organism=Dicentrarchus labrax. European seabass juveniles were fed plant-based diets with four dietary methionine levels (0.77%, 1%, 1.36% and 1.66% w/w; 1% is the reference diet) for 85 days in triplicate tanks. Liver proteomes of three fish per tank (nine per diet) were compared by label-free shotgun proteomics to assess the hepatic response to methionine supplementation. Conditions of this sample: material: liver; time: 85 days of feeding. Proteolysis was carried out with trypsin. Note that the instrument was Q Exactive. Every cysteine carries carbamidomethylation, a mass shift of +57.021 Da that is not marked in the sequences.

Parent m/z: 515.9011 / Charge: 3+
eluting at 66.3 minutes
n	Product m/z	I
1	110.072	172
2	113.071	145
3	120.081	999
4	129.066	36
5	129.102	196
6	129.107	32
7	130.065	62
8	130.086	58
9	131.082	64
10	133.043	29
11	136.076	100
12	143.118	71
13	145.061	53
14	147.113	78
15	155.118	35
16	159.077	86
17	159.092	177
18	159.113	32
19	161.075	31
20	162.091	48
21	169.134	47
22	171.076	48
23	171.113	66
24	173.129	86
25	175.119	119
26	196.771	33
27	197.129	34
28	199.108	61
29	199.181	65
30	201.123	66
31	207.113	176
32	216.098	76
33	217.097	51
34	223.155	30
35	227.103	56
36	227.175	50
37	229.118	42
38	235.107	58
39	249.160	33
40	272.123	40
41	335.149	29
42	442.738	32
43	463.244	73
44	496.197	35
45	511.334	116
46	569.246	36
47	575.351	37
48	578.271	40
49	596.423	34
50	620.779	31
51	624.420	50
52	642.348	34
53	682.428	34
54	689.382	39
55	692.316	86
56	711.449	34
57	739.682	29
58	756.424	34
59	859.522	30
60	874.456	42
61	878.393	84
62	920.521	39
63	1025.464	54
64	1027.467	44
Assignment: FSASQFWNDCRK (prob. 0.99)
Molecular formula: C68H96N20O20S
Mass error: -1.0 ppm
Bond coverage: 8 of 11
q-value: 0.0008
Measured neutral mass: 1544.681 Da
Order not fixed by the main ion series: F1-S2, S4-Q5, C10-R11
Peak annotations: 120.081 -> imm(F), 129.102 -> y1-H2O, 130.086 -> y1-NH3, 131.082 -> SA-CO internal, 133.043 -> imm(C(cam)), 147.113 -> y1, 159.077 -> SA internal, 159.092 -> imm(W), 207.113 -> a2, 216.098 -> SQ internal, 217.097 -> b2-H2O, 235.107 -> b2, 463.244 -> y3, 578.271 -> y4, 620.779 -> y9^2+, 692.316 -> y5, 878.393 -> y6, 1025.464 -> y7